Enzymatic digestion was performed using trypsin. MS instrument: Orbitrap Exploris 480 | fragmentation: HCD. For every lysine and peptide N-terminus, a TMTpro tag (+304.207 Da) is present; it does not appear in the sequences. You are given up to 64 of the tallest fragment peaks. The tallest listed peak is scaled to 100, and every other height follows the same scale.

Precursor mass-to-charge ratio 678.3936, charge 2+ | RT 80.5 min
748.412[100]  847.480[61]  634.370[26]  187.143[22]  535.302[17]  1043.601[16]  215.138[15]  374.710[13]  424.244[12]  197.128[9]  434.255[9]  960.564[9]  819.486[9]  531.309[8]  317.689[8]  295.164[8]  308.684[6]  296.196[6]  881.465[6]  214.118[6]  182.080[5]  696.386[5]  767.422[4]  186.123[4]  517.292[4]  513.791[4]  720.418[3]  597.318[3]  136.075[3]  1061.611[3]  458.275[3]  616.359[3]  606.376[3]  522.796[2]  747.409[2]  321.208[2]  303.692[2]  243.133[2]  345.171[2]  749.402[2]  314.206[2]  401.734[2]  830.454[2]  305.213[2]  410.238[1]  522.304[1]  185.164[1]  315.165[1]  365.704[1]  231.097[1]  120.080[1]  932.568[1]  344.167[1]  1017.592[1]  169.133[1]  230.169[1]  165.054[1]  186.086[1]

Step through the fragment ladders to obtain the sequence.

Taking the precursor at m/z 678.3936 with its charge of 2+, we get a neutral mass of 1354.773 Da.

The b series goes from the N-terminus, and its starting value is a proton (1.007):
b1 434.255: +433.248 = E with the terminal +304.21
b2 535.302: +101.047 = T
b3 634.370: +99.068 = V
b4 748.412: +114.042 = N
b5 847.480: +99.068 = V
b6 960.564: +113.084 = L/I
b7 1061.611: +101.047 = T
Remainder from the last b ion to MH+ minus water: 276.16 = possibly L/I + Y (order not shown)

The steps fix ETVNVLT<276.16>, where a mass stands for residues that they leave open. Any L could be I.

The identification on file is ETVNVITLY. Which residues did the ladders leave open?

- LY: calculated 276.147, observed 276.16
Whole peptide: calculated 1354.767 Da, measured 1354.773.

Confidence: 0.99
Interpreted peaks:
- 748.412: b4
- 847.480: b5
- 634.370: b3
- 187.143: int IT-CO
- 535.302: b2
- 1043.601: b7-H2O
- 215.138: int IT
- 197.128: int IT-H2O
- 434.255: b1
- 960.564: b6
- 819.486: a5
- 295.164: y2
- 296.196: int VIT-H2O
- 214.118: int VN
- 182.080: y1
- 186.123: int VN-CO
- 517.292: b2-H2O
- 720.418: a4
- 136.075: imm Y
- 1061.611: b7
- 616.359: b3-H2O
- 606.376: a3
- 314.206: int VIT
- 830.454: b5-NH3
- 305.213: cleaved tag
- 315.165: int TVN
- 932.568: a6